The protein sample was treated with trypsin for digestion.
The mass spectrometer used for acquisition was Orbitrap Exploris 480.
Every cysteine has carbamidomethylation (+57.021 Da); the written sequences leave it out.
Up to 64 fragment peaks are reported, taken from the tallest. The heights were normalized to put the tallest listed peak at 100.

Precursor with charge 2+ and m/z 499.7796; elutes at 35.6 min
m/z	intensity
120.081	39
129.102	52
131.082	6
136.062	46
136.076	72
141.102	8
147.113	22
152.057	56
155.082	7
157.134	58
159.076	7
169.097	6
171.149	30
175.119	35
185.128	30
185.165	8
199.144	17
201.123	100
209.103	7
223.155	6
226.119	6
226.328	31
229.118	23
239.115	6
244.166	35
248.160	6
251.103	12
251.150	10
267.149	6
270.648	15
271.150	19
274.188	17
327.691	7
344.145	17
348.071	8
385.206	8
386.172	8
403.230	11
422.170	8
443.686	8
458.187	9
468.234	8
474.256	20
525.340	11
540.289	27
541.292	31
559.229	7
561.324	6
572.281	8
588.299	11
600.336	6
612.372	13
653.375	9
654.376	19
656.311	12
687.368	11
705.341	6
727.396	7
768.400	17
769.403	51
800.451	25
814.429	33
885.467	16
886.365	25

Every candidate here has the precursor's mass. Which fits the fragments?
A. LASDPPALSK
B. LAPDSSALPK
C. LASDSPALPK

C, i.e. LASDSPALPK.

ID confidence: 99%
Peak annotations: 129.10 (y(1)-H2O+) | 147.11 (y(1)+) | 157.13 (a(2)+) | 185.13 (b(2)+) | 244.17 (y(2)+) | 525.34 (y(5)+) | 612.37 (y(6)+) | 727.40 (y(7)+) | 814.43 (y(8)+) | 885.47 (y(9)+)
Further peaks fit a co-eluting peptide: DIDIHEVR (2+, m/z 498.76): 175.12 (y(1)+) | 229.12 (b(2)+) | 274.19 (y(2)+) | 344.15 (b(3)+) | 403.23 (y(3)+) | 540.29 (y(4)+) | 653.38 (y(5)+) | 768.40 (y(6)+)